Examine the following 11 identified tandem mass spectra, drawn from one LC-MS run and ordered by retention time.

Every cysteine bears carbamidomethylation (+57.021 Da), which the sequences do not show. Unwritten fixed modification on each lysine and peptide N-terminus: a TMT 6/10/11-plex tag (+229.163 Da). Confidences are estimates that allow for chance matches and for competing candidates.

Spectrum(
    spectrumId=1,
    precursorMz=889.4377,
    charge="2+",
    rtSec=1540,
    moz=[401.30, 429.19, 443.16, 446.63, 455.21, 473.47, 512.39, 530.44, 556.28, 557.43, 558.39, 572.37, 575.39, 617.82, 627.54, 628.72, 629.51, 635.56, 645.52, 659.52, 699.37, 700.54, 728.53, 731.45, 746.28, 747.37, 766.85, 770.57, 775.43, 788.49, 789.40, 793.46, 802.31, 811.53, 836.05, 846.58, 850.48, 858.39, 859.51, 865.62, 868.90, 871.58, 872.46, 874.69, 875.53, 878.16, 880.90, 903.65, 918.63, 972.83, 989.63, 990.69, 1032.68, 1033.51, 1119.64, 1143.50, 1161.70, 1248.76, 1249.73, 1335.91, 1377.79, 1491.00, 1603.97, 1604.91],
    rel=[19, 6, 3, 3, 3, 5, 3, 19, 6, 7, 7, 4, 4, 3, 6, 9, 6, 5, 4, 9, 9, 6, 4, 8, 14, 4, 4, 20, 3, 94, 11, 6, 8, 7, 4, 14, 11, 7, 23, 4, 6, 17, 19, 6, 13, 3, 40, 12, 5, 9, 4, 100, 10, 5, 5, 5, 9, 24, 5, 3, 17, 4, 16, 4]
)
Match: SSGREEDEEELLR (confidence 0.99)
Modifications: only the fixed ones
Matched intensity: 64%
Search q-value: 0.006
Taxon: Mus musculus
Residues the ladder does not order: S2-R4
Peak identities:
- 401.30: y3
- 512.39: y4-H2O
- 530.44: y4
- 659.52: y5
- 728.53: b5-H2O
- 731.45: y12++
- 746.28: b11++ or b5
- 770.57: y6-H2O
- 788.49: y6
- 789.40: y6 13C
- 875.53: b6
- 880.90: parent-H2O++
- 903.65: y7
- 990.69: b7
- 1032.68: y8
- 1033.51: y8 13C
- 1119.64: b8
- 1161.70: y9
- 1248.76: b9
- 1249.73: b9 13C
- 1377.79: b10
- 1491.00: b11
- 1603.97: b12
- 1604.91: b12 13C

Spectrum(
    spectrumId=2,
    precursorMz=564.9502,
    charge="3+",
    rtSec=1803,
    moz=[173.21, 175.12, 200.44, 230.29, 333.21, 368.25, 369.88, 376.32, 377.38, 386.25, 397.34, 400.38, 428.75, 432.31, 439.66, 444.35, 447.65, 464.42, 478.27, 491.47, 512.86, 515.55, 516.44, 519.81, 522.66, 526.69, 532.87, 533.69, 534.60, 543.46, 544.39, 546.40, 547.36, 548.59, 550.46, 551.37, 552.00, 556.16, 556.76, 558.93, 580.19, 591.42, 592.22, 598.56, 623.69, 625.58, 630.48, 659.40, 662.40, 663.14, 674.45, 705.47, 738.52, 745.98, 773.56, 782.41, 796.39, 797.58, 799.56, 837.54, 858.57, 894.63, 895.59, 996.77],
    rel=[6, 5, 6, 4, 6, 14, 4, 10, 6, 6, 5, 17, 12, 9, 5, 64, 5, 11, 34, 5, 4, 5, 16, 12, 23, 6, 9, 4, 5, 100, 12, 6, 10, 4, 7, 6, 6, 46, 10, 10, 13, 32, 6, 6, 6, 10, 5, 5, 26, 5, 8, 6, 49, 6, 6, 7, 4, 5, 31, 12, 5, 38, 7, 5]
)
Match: VDAM(ox)HGVM(ox)GPYVR (confidence 0.99)
Modifications: oxidation on M4 and oxidation on M8
Matched intensity: 46%
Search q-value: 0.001
Taxon: Mus musculus
Residues the ladder does not order: V1-D2, A3-M4, P10-V12
Peak identities:
- 175.12: y1
- 369.88: y6++
- 400.38: b5++
- 428.75: b6++
- 444.35: b2
- 478.27: b7++
- 516.44: y9++ or y4-H2O
- 552.00: b8++
- 580.19: b9++
- 591.42: y5
- 592.22: y5 13C
- 625.58: y11++
- 662.40: b4
- 738.52: y6
- 799.56: b5
- 837.54: y7
- 894.63: y8
- 895.59: y8 13C

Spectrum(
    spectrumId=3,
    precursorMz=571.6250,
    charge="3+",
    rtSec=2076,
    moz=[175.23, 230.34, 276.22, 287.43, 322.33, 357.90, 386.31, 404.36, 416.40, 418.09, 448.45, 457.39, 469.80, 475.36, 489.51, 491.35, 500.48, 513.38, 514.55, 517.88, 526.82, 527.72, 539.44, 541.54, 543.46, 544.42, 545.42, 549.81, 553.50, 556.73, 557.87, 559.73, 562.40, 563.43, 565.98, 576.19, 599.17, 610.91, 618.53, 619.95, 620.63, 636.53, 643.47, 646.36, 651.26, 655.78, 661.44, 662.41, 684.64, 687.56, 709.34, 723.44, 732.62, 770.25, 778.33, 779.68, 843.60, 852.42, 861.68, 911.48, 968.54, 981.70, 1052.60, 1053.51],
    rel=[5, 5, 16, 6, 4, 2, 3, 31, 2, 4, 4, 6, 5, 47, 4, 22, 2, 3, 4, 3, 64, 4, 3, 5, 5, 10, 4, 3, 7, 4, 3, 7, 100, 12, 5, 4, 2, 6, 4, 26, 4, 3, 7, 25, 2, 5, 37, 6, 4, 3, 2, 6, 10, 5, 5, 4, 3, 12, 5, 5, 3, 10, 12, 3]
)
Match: FASTSEEAVSAQTR (confidence 0.99)
Modifications: only the fixed ones
Matched intensity: 76%
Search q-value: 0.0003
Taxon: Mus musculus
Residues the ladder does not order: F1-A2, S3-T4
Peak identities:
- 175.23: y1
- 276.22: y2
- 386.31: y3-H2O
- 404.36: y3
- 448.45: b2
- 457.39: y4-H2O
- 475.36: y4
- 491.35: b7++
- 526.82: b8++
- 539.44: y10++
- 544.42: y5-H2O
- 562.40: y5
- 563.43: y5 13C
- 618.53: b4-H2O
- 619.95: b10++
- 636.53: b4
- 643.47: y6-H2O
- 646.36: b11-H2O++
- 661.44: y6
- 662.41: y6 13C
- 723.44: b5
- 732.62: y7
- 852.42: b6
- 861.68: y8
- 981.70: b7
- 1052.60: b8
- 1053.51: b8 13C

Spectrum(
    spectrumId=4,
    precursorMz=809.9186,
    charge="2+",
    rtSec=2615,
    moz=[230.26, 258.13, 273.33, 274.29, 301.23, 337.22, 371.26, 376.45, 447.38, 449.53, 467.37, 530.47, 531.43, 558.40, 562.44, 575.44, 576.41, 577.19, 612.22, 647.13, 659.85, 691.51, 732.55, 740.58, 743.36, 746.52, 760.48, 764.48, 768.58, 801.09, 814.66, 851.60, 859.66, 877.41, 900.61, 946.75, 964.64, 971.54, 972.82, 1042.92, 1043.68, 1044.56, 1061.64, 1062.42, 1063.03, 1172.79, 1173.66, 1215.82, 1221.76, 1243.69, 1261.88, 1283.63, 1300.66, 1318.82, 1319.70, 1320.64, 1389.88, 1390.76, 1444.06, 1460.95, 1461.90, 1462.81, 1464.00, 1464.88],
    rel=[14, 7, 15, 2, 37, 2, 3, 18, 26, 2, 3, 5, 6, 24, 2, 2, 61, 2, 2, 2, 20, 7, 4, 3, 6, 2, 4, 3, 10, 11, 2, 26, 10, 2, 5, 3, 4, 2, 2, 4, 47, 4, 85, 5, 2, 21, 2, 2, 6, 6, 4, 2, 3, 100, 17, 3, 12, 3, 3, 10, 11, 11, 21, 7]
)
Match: APCPLCDEAK (confidence 0.99)
Modifications: only the fixed ones
Matched intensity: 75%
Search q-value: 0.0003
Taxon: Mus musculus
Residues the ladder does not order: none
Peak identities:
- 273.33: a1
- 301.23: b1
- 376.45: y1
- 447.38: y2
- 530.47: a3
- 531.43: y7++
- 558.40: b3
- 576.41: y3
- 659.85: y9++
- 691.51: y4
- 740.58: a5
- 768.58: b5
- 801.09: parent-H2O++
- 851.60: y5
- 900.61: a6
- 946.75: y6-H2O
- 964.64: y6
- 1043.68: b7
- 1061.64: y7
- 1172.79: b8
- 1173.66: b8 13C
- 1221.76: y8
- 1243.69: b9
- 1300.66: y9-H2O
- 1318.82: y9
- 1319.70: y9 13C

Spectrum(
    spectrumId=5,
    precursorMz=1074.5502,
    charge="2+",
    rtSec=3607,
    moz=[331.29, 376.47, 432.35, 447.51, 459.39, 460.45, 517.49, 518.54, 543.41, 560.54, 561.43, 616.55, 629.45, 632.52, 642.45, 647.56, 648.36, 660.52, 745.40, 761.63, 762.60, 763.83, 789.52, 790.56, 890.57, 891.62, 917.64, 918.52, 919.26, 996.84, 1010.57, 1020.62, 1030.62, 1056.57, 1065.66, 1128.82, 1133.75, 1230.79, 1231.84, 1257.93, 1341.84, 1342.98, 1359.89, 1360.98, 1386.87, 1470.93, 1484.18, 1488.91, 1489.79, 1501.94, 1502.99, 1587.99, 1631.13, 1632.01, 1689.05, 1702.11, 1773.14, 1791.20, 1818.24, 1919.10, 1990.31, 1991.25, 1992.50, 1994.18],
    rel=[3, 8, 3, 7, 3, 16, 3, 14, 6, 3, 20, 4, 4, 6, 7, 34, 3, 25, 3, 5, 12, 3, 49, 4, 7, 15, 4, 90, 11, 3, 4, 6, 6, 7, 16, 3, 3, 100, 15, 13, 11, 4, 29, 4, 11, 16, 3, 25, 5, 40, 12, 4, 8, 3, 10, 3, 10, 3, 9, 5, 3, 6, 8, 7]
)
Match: TETVEEPLEEDEAAK (confidence 0.99)
Modifications: only the fixed ones
Matched intensity: 87%
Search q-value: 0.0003
Taxon: Mus musculus
Residues the ladder does not order: none
Peak identities:
- 331.29: b1
- 376.47: y1
- 432.35: a2
- 447.51: y2
- 460.45: b2
- 518.54: y3
- 543.41: b3-H2O
- 561.43: b3
- 632.52: a4
- 642.45: b4-H2O
- 647.56: y4
- 648.36: y4 13C
- 660.52: b4
- 761.63: a5
- 762.60: y5
- 789.52: b5
- 790.56: b5 13C
- 890.57: a6
- 891.62: y6
- 918.52: b6
- 1020.62: y7
- 1065.66: parent-H2O++
- 1128.82: b8
- 1133.75: y8
- 1230.79: y9
- 1231.84: y9 13C
- 1257.93: b9
- 1341.84: y10-H2O
- 1342.98: y10-H2O 13C
- 1359.89: y10
- 1360.98: y10 13C
- 1386.87: b10
- 1470.93: y11-H2O
- 1488.91: y11
- 1489.79: y11 13C
- 1501.94: b11
- 1502.99: b11 13C
- 1587.99: y12
- 1689.05: y13
- 1702.11: b13
- 1773.14: b14
- 1818.24: y14

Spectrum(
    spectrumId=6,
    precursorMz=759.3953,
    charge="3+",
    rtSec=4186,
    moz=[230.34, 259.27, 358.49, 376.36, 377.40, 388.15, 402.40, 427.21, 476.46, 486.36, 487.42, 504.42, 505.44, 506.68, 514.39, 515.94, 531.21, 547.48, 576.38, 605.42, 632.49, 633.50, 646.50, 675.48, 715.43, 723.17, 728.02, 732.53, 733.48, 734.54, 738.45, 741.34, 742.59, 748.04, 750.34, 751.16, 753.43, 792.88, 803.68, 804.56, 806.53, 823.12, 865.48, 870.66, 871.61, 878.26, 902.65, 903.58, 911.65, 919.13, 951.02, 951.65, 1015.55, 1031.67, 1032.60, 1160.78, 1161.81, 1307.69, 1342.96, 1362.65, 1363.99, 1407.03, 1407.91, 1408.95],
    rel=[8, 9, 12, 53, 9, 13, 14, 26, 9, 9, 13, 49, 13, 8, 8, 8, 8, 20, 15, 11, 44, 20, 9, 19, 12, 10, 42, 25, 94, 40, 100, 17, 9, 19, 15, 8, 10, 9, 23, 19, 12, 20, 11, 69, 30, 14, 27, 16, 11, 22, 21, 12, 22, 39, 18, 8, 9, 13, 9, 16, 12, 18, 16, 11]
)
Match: SMVQQVEEM(ox)VHTQQK (confidence 0.99)
Modifications: oxidation on M9
Matched intensity: 52%
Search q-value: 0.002
Taxon: Mus musculus
Residues the ladder does not order: S1-V3
Peak identities:
- 376.36: y1
- 377.40: y1 13C
- 487.42: y2-NH3
- 504.42: y2
- 505.44: y2 13C
- 547.48: b3
- 632.49: y3
- 633.50: y3 13C
- 675.48: b4
- 733.48: y4
- 734.54: y4 13C
- 803.68: b5
- 823.12: b12++
- 865.48: y12++
- 870.66: y5
- 871.61: y5 13C
- 878.26: b13-H2O++
- 902.65: b6
- 903.58: b6 13C
- 951.02: b14++
- 1031.67: b7
- 1032.60: b7 13C
- 1160.78: b8
- 1307.69: b9

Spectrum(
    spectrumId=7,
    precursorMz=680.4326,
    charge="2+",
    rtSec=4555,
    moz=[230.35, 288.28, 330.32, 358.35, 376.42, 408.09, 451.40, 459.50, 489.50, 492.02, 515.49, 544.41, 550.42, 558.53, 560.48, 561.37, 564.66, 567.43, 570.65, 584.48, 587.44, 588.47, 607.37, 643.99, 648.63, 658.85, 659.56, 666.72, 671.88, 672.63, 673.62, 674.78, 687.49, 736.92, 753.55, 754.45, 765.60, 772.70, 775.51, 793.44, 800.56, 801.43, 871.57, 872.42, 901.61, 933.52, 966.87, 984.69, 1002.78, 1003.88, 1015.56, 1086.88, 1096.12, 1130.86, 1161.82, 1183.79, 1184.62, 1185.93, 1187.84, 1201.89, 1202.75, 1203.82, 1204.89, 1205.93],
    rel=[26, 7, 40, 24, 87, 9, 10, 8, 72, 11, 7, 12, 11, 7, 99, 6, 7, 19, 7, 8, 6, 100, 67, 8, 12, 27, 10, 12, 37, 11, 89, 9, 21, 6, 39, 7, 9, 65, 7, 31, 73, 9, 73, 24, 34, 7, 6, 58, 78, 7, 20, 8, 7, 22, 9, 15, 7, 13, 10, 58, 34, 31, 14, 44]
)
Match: QTEVLALK (confidence 0.99)
Modifications: only the fixed ones
Matched intensity: 60%
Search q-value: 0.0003
Taxon: Mus musculus
Residues the ladder does not order: none
Peak identities:
- 330.32: a1
- 358.35: b1
- 376.42: y1
- 451.40: y6++
- 459.50: b2
- 489.50: y2
- 560.48: y3 or a3
- 588.47: b3
- 659.56: a4
- 671.88: parent-H2O++
- 673.62: y4
- 674.78: y4 13C
- 687.49: b4
- 772.70: y5
- 800.56: b5
- 801.43: b5 13C
- 871.57: b6
- 872.42: b6 13C
- 901.61: y6
- 984.69: b7
- 1002.78: y7
- 1003.88: y7 13C

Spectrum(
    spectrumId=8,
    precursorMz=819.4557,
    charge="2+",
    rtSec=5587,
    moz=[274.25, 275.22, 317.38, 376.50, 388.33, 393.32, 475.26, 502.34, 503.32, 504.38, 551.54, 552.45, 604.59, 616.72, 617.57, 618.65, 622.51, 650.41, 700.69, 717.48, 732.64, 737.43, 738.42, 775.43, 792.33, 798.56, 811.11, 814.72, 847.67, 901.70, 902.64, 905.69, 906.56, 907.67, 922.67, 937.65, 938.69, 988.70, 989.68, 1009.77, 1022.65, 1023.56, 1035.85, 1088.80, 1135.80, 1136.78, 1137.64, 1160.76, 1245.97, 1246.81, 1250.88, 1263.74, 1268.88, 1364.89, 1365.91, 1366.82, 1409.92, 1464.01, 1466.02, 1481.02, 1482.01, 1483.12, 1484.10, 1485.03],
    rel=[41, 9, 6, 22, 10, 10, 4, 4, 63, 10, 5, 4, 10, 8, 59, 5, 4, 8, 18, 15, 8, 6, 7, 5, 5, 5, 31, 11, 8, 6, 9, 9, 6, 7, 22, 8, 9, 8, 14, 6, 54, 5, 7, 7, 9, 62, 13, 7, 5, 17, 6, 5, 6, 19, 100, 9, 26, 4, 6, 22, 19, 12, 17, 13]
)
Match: YGTVSSIAQLDVR (confidence 0.99)
Modifications: only the fixed ones
Matched intensity: 23%
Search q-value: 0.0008
Taxon: Mus musculus
Residues the ladder does not order: G2-T3, A8-Q9, L10-D11
Peak identities:
- 274.25: y2
- 393.32: b1
- 502.34: y4
- 551.54: b3
- 622.51: a4
- 650.41: b4
- 737.43: b5
- 814.72: y7
- 901.70: y8
- 937.65: b7
- 988.70: y9
- 1136.78: b9
- 1137.64: b9 13C
- 1245.97: y12
- 1364.89: b11
- 1464.01: b12

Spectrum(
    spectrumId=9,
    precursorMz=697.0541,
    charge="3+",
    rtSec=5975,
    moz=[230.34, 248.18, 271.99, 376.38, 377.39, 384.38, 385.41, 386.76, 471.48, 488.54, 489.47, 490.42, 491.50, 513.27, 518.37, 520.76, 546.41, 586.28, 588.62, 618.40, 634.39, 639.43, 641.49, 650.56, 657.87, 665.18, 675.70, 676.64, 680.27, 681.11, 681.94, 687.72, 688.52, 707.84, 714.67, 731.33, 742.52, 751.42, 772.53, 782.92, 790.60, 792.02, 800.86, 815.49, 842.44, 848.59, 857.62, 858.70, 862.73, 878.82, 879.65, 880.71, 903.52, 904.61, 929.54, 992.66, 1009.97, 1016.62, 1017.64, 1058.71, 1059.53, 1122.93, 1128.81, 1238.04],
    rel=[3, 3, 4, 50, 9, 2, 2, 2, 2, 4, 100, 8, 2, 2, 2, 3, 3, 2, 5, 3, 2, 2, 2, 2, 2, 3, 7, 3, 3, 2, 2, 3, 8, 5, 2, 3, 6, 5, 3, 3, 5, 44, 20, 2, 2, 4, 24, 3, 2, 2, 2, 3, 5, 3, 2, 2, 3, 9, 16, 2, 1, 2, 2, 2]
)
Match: DLQQQSEQLDSVLK (confidence 0.99)
Modifications: only the fixed ones
Matched intensity: 73%
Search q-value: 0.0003
Taxon: Mus musculus
Residues the ladder does not order: D1-Q3, Q5-E7
Peak identities:
- 376.38: y1
- 377.39: y1 13C
- 489.47: y2
- 490.42: y2 13C
- 586.28: b3
- 588.62: y3
- 650.56: b9++
- 675.70: y4
- 676.64: y4 13C
- 688.52: y10++
- 742.52: b11-H2O++
- 751.42: b11++
- 772.53: y5-H2O
- 790.60: y5
- 792.02: b12-H2O++
- 800.86: b12++
- 848.59: b13-H2O++
- 857.62: b13++
- 903.52: y6
- 904.61: y6 13C
- 1058.71: b7
- 1059.53: b7 13C

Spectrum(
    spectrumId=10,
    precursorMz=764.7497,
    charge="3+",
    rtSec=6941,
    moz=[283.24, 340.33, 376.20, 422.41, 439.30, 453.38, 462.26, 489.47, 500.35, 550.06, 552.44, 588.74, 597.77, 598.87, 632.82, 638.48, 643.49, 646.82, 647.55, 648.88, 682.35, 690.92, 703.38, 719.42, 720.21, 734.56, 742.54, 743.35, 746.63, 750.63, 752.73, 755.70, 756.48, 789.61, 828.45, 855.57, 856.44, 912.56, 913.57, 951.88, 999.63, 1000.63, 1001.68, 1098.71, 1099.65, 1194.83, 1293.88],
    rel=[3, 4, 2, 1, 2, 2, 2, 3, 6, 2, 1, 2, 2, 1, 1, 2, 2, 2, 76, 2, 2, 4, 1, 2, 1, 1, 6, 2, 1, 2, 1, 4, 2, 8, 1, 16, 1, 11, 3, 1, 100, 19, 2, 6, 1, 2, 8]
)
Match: QGVEVLGPGQVPLPTEAESR (confidence 0.90)
Modifications: only the fixed ones
Matched intensity: 83%
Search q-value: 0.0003
Taxon: Mus musculus
Residues the ladder does not order: Q1-E4, P8-Q10, P12-L13, P14-E16, A17-R20
Peak identities:
- 462.26: y4
- 500.35: y9++
- 550.06: y10++
- 643.49: b4
- 647.55: b11++
- 690.92: y13++
- 742.54: b5
- 743.35: b5 13C
- 789.61: y7
- 855.57: b6
- 856.44: b6 13C
- 912.56: b7
- 913.57: b7 13C
- 999.63: y9
- 1000.63: y9 13C
- 1098.71: y10
- 1099.65: y10 13C
- 1293.88: b11

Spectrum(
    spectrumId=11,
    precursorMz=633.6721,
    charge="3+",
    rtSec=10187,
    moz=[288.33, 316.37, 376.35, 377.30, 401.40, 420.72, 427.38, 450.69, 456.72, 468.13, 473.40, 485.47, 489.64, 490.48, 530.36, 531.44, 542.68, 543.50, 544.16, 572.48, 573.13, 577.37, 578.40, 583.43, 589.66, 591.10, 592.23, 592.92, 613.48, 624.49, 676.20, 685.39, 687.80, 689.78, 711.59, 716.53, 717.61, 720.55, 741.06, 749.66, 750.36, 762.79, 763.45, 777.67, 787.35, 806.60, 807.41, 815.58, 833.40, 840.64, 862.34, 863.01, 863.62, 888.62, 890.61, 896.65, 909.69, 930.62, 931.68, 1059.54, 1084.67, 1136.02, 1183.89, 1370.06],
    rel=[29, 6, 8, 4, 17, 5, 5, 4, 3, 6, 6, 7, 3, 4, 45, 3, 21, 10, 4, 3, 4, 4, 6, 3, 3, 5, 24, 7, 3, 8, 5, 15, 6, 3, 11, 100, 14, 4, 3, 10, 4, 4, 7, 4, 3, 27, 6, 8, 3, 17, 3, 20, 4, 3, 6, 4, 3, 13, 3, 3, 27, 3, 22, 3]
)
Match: LEAPAEEDVWEILR (confidence 0.99)
Modifications: only the fixed ones
Matched intensity: 68%
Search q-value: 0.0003
Taxon: Mus musculus
Residues the ladder does not order: L1-A5
Peak identities:
- 288.33: y2
- 401.40: y3
- 485.47: b7++
- 530.36: y4 or y8++
- 542.68: b8++
- 583.43: b9-H2O++
- 592.23: b9++
- 685.39: b10++
- 711.59: b5
- 716.53: y5
- 717.61: y5 13C
- 741.06: b11-H2O++
- 806.60: b12++
- 815.58: y6
- 840.64: b6
- 863.01: b13++
- 930.62: y7
- 931.68: y7 13C
- 1084.67: b8
- 1183.89: b9

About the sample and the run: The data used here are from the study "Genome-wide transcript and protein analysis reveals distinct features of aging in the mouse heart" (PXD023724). Sample species: Mus musculus. Experimental condition: strain: Diversity Outbred; material: heart; mixed in run: 10 mice of ages 6, 12 and 18 months, both sexes. The peptides result from digestion with trypsin. Instrument and fragmentation method: Orbitrap Fusion, CID. Fragments were measured at unit resolution, so match them within 0.5 m/z.